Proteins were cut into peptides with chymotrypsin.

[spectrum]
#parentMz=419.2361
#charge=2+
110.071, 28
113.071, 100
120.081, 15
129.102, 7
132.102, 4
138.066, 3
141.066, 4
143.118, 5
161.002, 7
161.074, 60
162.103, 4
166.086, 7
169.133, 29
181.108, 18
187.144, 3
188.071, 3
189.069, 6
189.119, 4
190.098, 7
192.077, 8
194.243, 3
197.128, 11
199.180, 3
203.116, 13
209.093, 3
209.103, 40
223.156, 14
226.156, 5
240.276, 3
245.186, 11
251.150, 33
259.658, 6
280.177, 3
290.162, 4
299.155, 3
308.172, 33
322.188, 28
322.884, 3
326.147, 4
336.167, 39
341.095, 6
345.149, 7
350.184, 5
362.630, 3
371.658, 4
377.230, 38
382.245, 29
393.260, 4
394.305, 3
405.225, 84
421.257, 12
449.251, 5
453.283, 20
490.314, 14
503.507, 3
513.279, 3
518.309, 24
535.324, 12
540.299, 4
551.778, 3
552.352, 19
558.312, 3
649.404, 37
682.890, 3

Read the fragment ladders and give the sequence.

For the precursor at m/z 419.2361 in charge state 2+, the neutral mass is 836.458 Da.

y fragments, read from the C-terminus, starting with one water and one proton (19.018):
y1 132.102: +113.084 = L/I
y2 245.186: +113.084 = L/I
y3 382.245: +137.059 = H
y4 453.283: +71.038 = A
y5 552.352: +99.069 = V
y6 649.404: +97.052 = P
What remains between the final y ion and the whole peptide (MH+)? 188.06 = a gap (could be G + M, or S + T, in either order)

These singly charged ions give only part of the sequence: [188.06 Da]PVAHLL. Each L may be isoleucine.

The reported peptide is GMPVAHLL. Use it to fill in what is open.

188.06 Da is GM, whose residues add up to 188.062.
Total: 836.458 Da calculated, 836.458 Da from the precursor.

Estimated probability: 99%
Marked peaks:
132.102 → y1
245.186 → y2
382.245 → y3
453.283 → y4
552.352 → y5
649.404 → y6
189.069 → b2
161.074 → a2
308.172 → int(VAH)
322.188 → int(AHL)
405.225 → int(PVAH)
421.257 → int(VAHL)
518.309 → int(PVAHL)
110.071 → immonium H